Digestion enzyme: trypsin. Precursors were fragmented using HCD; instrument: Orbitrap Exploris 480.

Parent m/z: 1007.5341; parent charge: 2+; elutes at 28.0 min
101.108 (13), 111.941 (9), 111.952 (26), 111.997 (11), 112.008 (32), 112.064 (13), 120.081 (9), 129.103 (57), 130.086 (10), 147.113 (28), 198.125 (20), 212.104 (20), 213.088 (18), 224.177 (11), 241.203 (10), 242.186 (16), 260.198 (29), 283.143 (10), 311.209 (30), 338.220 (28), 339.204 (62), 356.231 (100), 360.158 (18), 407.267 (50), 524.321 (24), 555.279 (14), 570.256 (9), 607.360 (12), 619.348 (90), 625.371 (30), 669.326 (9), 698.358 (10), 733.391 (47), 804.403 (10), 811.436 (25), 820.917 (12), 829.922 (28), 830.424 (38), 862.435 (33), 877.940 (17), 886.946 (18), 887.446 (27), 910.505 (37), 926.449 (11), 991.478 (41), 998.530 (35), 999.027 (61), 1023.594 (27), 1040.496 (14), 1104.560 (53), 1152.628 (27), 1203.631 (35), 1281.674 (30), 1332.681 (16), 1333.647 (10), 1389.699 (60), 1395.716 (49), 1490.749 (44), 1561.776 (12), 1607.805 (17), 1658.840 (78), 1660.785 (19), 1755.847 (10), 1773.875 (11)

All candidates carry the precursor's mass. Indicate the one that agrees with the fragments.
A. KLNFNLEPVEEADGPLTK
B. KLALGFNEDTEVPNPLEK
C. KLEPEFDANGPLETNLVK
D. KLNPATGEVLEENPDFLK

Chosen: D (KLNPATGEVLEENPDFLK).

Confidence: near certain
Peak annotations:
101.108 a1
120.081 immonium F
129.103 y1-H2O
130.086 y1-NH3
147.113 y1
212.104 NP internal
213.088 PD internal
224.177 b2-H2O
242.186 b2
260.198 y2
283.143 NPA internal
338.220 b3-H2O
339.204 b3-NH3
356.231 b3
360.158 PDF internal
407.267 y3
524.321 b5
555.279 PATGEV internal
607.360 b6-H2O
619.348 y5
625.371 b6
698.358 b13++
733.391 y6
804.403 b15++
811.436 b8
820.917 y15-H2O++
829.922 y15++
830.424 y15++ isotope
862.435 y7
877.940 b16++
886.946 y16++
887.446 y16++ isotope
910.505 b9
991.478 y8
998.530 prec-H2O++
999.027 prec-NH3++
1023.594 b10
1104.560 y9
1152.628 b11
1203.631 y10
1281.674 b12
1332.681 y11
1389.699 y12
1395.716 b13
1490.749 y13
1561.776 y14
1607.805 b15
1658.840 y15
1755.847 y16-NH3